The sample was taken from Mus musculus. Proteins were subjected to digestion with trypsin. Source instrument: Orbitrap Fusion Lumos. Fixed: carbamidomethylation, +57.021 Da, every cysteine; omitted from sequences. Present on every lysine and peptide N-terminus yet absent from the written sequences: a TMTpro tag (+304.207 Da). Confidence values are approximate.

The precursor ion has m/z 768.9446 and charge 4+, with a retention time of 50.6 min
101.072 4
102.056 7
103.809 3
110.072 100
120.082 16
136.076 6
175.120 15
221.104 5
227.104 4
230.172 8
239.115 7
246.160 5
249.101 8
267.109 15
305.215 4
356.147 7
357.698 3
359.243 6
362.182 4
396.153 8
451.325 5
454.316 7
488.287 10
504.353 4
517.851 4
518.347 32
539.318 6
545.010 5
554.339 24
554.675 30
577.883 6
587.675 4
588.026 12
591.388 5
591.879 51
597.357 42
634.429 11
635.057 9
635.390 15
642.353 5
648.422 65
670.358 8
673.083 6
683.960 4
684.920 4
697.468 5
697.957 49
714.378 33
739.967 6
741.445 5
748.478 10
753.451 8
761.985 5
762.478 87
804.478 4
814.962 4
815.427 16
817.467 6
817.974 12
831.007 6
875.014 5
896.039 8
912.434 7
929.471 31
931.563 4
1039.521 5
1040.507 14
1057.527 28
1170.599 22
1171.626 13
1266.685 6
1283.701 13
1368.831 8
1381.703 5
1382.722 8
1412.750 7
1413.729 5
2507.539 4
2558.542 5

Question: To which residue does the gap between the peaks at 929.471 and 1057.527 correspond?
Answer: The gap comes to 128.056. The residue that fits is glutamine (Q), residue mass 128.059.

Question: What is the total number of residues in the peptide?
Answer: Residues: 21.

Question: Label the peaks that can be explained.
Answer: 175.120 is y1, 246.160 is y2, 359.243 is y3, 488.287 is y4, 714.378 is y6, 357.698 is y6(2+), 815.427 is y7, 929.471 is y8, 1057.527 is y9, 1170.599 is y10, 1283.701 is y11, 642.353 is y11(2+), 1412.750 is y12, 454.316 is b3(2+), 518.347 is b4(2+), 591.879 is b5(2+), 648.422 is b6(2+), 697.957 is b7(2+), 762.478 is b8(2+), 831.007 is b9(2+), 554.339 is b9(3+), 597.357 is b10(3+), 635.057 is b11(3+), 753.451 is b14(3+), 912.434 is y8-NH3, 1039.521 is y9-H2O, 1040.507 is y9-NH3, 1266.685 is y11-NH3, 227.104 is internal PE, 239.115 is internal EH-CO, 249.101 is internal EH-H2O, 267.109 is internal EH, 356.147 is internal PEE, 396.153 is internal EHE, 101.072 is Imm-Q, 102.056 is Imm-E, 110.072 is Imm-H, 120.082 is Imm-F, 305.215 is cleaved tag, 554.675 is b9(3+) 13C, 635.390 is b11(3+) 13C

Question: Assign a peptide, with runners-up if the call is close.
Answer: KGIQFLVEHELLQNTPEEIAR (prob. 0.99)

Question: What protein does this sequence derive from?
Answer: Cytohesin-2 (Cyth2, P63034), residues 78 to 98.

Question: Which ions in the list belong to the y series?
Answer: y1, y2, y3, y4, y6, y7, y8, y9, y10, y11 and y12.